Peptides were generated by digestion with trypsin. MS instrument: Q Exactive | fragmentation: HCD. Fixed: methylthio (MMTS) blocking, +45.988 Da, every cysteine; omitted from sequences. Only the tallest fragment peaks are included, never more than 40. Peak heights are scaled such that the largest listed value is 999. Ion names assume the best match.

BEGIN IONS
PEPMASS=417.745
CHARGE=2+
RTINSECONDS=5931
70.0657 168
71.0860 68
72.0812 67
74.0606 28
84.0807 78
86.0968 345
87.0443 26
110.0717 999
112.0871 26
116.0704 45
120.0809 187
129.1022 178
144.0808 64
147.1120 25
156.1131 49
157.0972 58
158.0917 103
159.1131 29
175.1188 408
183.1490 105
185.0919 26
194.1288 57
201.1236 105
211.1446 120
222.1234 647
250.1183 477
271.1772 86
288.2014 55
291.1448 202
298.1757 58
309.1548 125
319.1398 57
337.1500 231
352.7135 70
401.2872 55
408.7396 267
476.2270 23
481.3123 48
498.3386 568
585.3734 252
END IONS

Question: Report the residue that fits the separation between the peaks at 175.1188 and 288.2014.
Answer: Gap 113.0826: leucine or isoleucine (L/I), residue mass 113.0841.

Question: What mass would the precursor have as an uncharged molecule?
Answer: 833.475 Da, obtained as 2 × (m/z − 1.00728).

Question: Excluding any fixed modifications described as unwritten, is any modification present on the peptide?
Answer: Yes, it is modified: cyclisation to pyroglutamate on the N-terminus.

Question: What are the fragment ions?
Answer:
mz,ion
175.12,y1 +R
288.20,y2 +L
401.29,y3 +L
498.34,y4 +P
337.15,b3 +[Gln->pyro-Glu]-QPQ
158.09,y1-NH3
271.18,y2-NH3
481.31,y4-NH3
319.14,b3-H2O
309.15,a3
408.74,parent-H2O++
70.07,immonium P
86.10,immonium L/I
112.09,immonium R-NH3

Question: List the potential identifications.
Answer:
1. [Gln->pyro-Glu]-QPQPLLR (confident, 98%)

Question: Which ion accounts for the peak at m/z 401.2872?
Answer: The peak at m/z 401.2872 belongs to y3, i.e. the last 3 residues (LLR), charge 1+.

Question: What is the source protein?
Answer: Tensin-3 (TNS3, Q68CZ2), residues 562 to 568.

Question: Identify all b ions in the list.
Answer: b3.